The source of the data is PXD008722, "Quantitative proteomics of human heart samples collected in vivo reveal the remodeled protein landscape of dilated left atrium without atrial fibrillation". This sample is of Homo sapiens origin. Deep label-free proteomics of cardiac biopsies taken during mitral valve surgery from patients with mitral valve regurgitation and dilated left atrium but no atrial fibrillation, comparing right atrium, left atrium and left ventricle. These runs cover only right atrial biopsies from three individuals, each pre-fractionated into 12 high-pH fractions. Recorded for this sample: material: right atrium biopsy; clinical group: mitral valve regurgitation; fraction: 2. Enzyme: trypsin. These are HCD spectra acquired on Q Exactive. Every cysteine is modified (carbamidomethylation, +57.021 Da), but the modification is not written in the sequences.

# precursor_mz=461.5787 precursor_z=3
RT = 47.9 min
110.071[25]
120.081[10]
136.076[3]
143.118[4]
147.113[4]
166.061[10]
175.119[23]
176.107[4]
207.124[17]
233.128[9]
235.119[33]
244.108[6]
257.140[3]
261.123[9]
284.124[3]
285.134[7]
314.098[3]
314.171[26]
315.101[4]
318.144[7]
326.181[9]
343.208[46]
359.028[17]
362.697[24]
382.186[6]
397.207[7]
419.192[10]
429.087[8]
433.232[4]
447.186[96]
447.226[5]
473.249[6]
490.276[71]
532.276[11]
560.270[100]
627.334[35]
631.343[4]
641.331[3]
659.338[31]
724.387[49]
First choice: none found
Precursor neutral mass: 1381.714 Da